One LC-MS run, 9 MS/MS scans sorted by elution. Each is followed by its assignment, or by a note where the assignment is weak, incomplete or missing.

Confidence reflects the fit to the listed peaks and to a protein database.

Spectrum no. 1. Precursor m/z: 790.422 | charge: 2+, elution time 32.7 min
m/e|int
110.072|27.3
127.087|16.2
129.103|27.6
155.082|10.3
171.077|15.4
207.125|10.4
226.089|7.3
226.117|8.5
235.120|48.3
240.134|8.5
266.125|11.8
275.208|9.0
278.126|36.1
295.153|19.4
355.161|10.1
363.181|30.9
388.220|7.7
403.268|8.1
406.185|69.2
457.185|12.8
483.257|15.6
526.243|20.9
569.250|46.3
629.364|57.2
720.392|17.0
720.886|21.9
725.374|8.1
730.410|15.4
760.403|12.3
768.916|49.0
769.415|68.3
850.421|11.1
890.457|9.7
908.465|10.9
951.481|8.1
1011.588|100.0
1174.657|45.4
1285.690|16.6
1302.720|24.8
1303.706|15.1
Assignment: [Carbamyl]-PHQYPALTPEQKK
Match confidence: fairly confident
Stretches of unproven order: P5-L7, P9-E10
Fragment annotation: {"imm. H": 110.072, "y(1)-18": 129.103, "internal HQ": 266.125, "y(2)": 275.208, "b(2)": 278.126, "internal PEQ": 355.161, "y(3)": 403.268, "b(3)": 406.185, "internal PEQK": 483.257, "internal HQYP": 526.243, "b(4)": 569.250, "y(5)": 629.364, "y(12)^2": 720.392, "y(6)": 730.410, "b(7)": 850.421, "b(8)": 951.481, "y(9)": 1011.588, "y(10)": 1174.657, "y(11)-17": 1285.690, "y(11)": 1302.720}

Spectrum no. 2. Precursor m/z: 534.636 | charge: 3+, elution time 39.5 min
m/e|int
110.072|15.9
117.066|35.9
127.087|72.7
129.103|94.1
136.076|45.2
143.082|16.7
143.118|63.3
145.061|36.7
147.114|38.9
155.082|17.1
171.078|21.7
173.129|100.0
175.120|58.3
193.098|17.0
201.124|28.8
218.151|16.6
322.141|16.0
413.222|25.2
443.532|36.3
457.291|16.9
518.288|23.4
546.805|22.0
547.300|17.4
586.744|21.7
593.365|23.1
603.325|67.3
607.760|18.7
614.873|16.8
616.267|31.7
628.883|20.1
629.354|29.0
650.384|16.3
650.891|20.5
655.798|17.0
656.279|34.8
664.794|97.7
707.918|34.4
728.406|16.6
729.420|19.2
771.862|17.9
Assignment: GSGTAEVELK[Carbamyl]KGAALK
Match confidence: doubtful
Close rivals: GSGTAEVELKK[Carbamyl]GAALK, doubtful
Fragment annotation for the leading candidate: {"a(2)": 117.066, "y(1)-18": 129.103, "b(2)": 145.061, "y(1)": 147.114, "y(11)^2": 614.873, "y(12)^2": 650.384, "y(12)^2+i": 650.891, "b(15)^2": 728.406, "y(14)^2": 729.420}

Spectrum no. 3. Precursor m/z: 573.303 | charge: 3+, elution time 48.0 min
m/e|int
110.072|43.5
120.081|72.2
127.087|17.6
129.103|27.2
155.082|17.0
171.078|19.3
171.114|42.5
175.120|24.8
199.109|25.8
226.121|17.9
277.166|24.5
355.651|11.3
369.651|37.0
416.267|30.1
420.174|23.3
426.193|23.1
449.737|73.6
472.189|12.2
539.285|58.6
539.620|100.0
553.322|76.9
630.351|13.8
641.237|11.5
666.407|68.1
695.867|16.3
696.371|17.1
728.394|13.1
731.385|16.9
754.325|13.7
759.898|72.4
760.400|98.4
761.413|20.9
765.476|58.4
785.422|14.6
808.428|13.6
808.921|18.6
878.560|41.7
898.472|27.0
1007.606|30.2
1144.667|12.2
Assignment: TPGAMDHELVLHQLR as its M+1 isotope
Match confidence: confident
Stretches of unproven order: Q13-L14
Fragment annotation: {"imm. H": 110.072, "internal PG-28": 127.087, "internal PG": 155.082, "a(2)": 171.114, "y(1)": 175.120, "b(2)": 199.109, "internal PGA": 226.121, "y(4)^2": 277.166, "b(7)^2": 355.651, "y(3)": 416.267, "b(8)^2": 420.174, "internal PGAMD": 472.189, "y(14)^3": 539.285, "y(14)^3+i": 539.620, "y(4)": 553.322, "y(10)^2": 630.351, "y(5)": 666.407, "y(11)^2": 695.867, "y(11)^2+i": 696.371, "y(12)^2": 731.385, "y(13)^2": 759.898, "y(13)^2+i": 760.400, "y(6)": 765.476, "y(14)^2": 808.428, "y(7)": 878.560, "y(8)": 1007.606, "y(9)": 1144.667}

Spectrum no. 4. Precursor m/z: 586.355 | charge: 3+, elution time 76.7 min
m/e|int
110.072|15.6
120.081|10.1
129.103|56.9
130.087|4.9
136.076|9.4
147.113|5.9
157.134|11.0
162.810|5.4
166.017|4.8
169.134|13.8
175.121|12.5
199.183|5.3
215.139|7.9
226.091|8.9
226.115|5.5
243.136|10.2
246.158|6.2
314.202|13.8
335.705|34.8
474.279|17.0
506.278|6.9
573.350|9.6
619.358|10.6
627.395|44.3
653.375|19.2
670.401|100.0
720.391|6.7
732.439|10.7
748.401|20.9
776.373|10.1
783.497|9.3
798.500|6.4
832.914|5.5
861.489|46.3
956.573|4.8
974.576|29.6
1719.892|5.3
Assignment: IEPHTGLLLLPVQK[Carbamyl]R
Match confidence: fairly confident
Stretches of unproven order: I1-E2, P3-L7, Q13-K14
Fragment annotation: {"imm. H": 110.072, "y(1)": 175.121, "a(2)": 215.139, "b(2)": 243.136, "y(5)^2": 335.705, "y(3)": 474.279, "internal PHTGL": 506.278, "y(4)": 573.350, "internal PHTGLL": 619.358, "y(5)-17": 653.375, "y(5)": 670.401, "b(7)": 748.401, "y(6)": 783.497, "b(8)": 861.489, "b(9)-18": 956.573, "b(9)": 974.576}

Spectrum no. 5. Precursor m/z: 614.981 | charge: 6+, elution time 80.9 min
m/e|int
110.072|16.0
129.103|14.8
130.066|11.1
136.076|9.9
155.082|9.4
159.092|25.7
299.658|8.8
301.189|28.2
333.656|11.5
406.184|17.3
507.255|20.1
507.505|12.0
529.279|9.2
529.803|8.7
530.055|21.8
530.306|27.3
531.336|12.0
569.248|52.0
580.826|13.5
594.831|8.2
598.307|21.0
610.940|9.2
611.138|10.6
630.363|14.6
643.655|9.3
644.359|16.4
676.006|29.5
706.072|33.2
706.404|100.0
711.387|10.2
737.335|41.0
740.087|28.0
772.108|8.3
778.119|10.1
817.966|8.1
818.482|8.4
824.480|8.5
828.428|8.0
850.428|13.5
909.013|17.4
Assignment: GTRVDYKTGPIVWGEPGTN[Deamidated]GQHAFYQLIHQGTR
Match confidence: leaning
Fragment annotation: {"imm. H": 110.072, "imm. Y": 136.076, "imm. W": 159.092, "y(5)^2": 299.658, "b(5)": 529.279, "b(11)^2": 594.831, "y(5)": 598.307, "y(17)^3": 643.655, "b(12)^2": 644.359, "y(18)^3": 676.006, "y(7)": 824.480, "y(14)^2": 828.428}

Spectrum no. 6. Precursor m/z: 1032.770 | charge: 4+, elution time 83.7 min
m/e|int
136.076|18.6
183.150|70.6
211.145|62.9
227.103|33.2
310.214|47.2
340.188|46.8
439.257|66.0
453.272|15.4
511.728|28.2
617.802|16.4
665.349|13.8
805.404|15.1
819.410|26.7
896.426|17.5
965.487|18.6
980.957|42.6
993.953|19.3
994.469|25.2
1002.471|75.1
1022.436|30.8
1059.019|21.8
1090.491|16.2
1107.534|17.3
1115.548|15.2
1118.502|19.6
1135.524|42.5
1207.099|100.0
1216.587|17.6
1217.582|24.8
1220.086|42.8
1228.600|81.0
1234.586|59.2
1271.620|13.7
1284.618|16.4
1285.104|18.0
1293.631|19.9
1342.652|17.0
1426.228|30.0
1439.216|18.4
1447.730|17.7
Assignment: YASIC[Carbamidomethyl]QQNGIVPIVEPEILPDGDHDLK[Carbamyl]RC[Carbamidomethyl]QYVTEK
Match confidence: doubtful
Close rivals: YASIC[Carbamidomethyl]QQNGIVPIVEPEILPDGDHDLKRC[Carbamidomethyl]QYVTEK[Carbamyl], doubtful
Fragment annotation for the leading candidate: {"imm. Y": 136.076, "internal PI-28": 183.150, "internal PI": 211.145, "internal EP": 227.103, "internal IVP": 310.214, "internal PEI": 340.188, "internal PIVE": 439.257, "internal PEIL": 453.272, "internal PIVEPE": 665.349, "y(20)^3": 819.410, "y(14)^2": 896.426, "y(24)^3": 965.487, "y(16)-17^2": 993.953, "y(16)^2": 1002.471, "b(9)": 1022.436, "y(17)^2": 1059.019, "a(10)": 1107.534, "y(18)^2": 1115.548, "b(10)-17": 1118.502, "b(10)": 1135.524, "b(11)-18": 1216.587, "b(11)-17": 1217.582, "y(20)-17^2": 1220.086, "y(20)^2": 1228.600, "b(11)": 1234.586, "y(21)-17^2": 1284.618, "y(22)^2": 1342.652, "y(24)-17^2": 1439.216, "y(24)^2": 1447.730}

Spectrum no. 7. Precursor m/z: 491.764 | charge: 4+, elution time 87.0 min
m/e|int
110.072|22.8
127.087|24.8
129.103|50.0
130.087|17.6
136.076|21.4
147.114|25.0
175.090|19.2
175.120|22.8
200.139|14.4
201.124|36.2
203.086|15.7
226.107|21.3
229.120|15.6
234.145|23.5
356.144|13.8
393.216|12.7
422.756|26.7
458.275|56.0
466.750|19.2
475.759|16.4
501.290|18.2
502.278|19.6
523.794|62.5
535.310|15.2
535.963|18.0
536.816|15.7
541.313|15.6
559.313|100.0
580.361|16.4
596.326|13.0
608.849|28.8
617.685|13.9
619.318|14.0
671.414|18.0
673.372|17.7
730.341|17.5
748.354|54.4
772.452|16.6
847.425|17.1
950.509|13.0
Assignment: KYTPEEVAMAT[Formyl]VTALRR
Match confidence: tentative
Close rivals: KYTPEEVAMATVT[Formyl]ALRR, tentative
Fragment annotation for the leading candidate: {"imm. Y": 136.076, "internal AM-28": 175.090, "y(1)": 175.120, "internal VT": 201.124, "internal AM": 203.086, "internal EV": 229.120, "internal PEE": 356.144, "b(3)": 393.216, "y(7)^2": 422.756, "y(8)^2": 458.275, "y(9)^2": 523.794, "y(10)^2": 559.313, "y(11)^2": 608.849, "b(5)": 619.318, "y(12)^2": 673.372, "b(6)-18": 730.341, "b(6)": 748.354, "b(7)": 847.425}

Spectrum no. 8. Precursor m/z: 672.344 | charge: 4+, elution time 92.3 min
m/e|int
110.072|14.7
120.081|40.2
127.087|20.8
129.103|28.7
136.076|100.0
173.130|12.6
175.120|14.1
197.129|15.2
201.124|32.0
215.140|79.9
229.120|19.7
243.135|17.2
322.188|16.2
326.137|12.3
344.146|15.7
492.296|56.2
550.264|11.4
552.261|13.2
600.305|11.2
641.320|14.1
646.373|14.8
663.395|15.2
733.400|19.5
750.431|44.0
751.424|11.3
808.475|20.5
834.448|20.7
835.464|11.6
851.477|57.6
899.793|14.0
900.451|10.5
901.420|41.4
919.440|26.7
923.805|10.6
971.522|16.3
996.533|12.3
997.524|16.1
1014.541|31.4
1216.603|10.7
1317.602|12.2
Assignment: EIFDSRGNPTVEVDLYTSK[Carbamyl]GLFR
Match confidence: tentative
Fragment annotation: {"imm. F": 120.081, "imm. Y": 136.076, "internal TV-28": 173.130, "y(1)": 175.120, "internal TV": 201.124, "a(2)": 215.140, "internal VE": 229.120, "b(2)": 243.135, "y(2)": 322.188, "internal EVD-18": 326.137, "internal EVD": 344.146, "y(4)": 492.296, "b(10)-18^2": 550.264, "internal PTVEVD": 641.320, "y(5)-17": 646.373, "y(5)": 663.395, "y(6)-17": 733.400, "y(6)": 750.431, "y(7)-17": 834.448, "y(7)": 851.477, "b(8)-18": 901.420, "b(8)": 919.440, "y(8)-18": 996.533, "y(8)-17": 997.524, "y(8)": 1014.541, "b(11)": 1216.603}

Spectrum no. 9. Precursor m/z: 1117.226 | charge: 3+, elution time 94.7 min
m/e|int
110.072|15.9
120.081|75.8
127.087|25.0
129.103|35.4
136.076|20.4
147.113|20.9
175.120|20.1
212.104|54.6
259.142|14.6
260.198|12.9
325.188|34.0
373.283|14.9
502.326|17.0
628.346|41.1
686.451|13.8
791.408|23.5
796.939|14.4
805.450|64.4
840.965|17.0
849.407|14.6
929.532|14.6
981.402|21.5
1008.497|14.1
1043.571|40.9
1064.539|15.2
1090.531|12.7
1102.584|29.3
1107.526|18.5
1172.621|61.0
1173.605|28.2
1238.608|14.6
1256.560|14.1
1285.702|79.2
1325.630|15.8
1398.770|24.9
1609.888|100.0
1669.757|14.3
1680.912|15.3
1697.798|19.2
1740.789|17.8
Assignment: SK[Carbamyl]YGKDATNVGDEGGFAPNILENNEALELLK
Match confidence: doubtful
Fragment annotation: {"imm. F": 120.081, "y(1)-18": 129.103, "imm. Y": 136.076, "y(1)": 147.113, "internal PN": 212.104, "b(2)": 259.142, "y(2)": 260.198, "internal PNI": 325.188, "y(3)": 373.283, "y(4)": 502.326, "y(6)": 686.451, "y(14)-17^2": 796.939, "y(14)^2": 805.450, "y(15)^2": 840.965, "y(8)": 929.532, "y(9)": 1043.571, "b(10)-17": 1090.531, "y(10)": 1172.621, "y(11)": 1285.702, "y(12)": 1398.770, "y(14)": 1609.888, "b(16)": 1669.757, "y(15)": 1680.912, "b(17)": 1740.789}

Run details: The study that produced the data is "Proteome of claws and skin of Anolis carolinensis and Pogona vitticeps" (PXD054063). Species in the dataset: Anolis carolinensis and Pogona vitticeps. Experimental condition: material: back skin. For digestion, trypsin was used. The spectra come from Orbitrap Exploris 480, and fragmentation was by HCD.